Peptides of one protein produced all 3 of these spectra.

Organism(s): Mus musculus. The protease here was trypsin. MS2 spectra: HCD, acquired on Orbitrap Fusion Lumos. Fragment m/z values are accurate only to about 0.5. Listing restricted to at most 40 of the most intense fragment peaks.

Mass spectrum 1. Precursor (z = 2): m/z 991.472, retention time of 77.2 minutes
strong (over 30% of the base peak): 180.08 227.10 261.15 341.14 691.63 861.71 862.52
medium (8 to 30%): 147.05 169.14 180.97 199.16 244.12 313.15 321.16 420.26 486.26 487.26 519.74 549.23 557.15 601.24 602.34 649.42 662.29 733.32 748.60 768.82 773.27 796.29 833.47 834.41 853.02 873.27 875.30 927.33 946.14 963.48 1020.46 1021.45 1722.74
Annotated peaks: {"y1+ +K": 147.05, "y3+ +SS": 321.16, "y4+ +V": 420.26, "y5+ +E": 549.23, "y6+ +I": 662.29, "y7+ +A": 733.32, "y8+ +T": 834.41, "y9+ +E": 963.48, "y10+ +G": 1020.46, "y13++ +PTY": 691.63, "y14++ +N": 748.60, "y16++ +PE": 861.71, "b2+ +LM[Oxidation]": 261.15, "b4+ +PE": 487.26, "b5+ +N": 601.24, "y10+ M+1": 1021.45}
Proposed peptides:
1. LM[Oxidation]PENPTYGETAIEVSSK - confident, 99%

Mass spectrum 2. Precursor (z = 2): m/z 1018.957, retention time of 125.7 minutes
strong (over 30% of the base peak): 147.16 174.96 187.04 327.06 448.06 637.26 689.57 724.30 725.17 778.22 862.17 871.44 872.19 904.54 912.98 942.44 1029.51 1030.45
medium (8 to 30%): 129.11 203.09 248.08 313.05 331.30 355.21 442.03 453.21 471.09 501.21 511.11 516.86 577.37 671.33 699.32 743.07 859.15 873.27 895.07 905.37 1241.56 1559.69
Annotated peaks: {"y3+ +C[Carbamidomethyl]LR": 448.06, "y4+ +E": 577.37, "y5+ +F": 724.30, "y6+ +F": 871.44, "y7+ +A": 942.44, "y8+ +S": 1029.51, "y10+ +VI": 1241.56, "y13+ +C[Carbamidomethyl]SA": 1559.69, "b9+": 895.07, "b4-H2O+": 331.30, "b8-H2O+": 778.22, "a2+": 147.16, "y1+ or b2+": 174.96}
Proposed peptides:
1. SSSSEC[Carbamidomethyl]SAVISAFFEC[Carbamidomethyl]LR - confident, 99%

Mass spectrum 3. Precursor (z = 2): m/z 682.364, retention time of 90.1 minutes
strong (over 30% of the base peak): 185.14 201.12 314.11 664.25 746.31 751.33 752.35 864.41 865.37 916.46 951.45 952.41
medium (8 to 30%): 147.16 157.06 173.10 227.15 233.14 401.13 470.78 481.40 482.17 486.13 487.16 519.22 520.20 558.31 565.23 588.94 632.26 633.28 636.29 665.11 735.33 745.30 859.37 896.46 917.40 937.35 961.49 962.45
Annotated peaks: {"y5+": 664.25, "y6+ +S": 751.33, "y7+ +I": 864.41, "y8+ +S": 951.45, "b2+ +LA": 185.14, "b3+ +E": 314.11, "y3-NH3+": 401.13, "a2+ or y1-H2O+": 157.06, "y6+ M+1": 752.35, "y7+ M+1": 865.37, "y8+ M+1": 952.41}
Proposed peptides:
1. LAEVSISFVNER - confident, 99%

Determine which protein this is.
E3 ubiquitin-protein ligase listerin (Ltn1, Q6A009).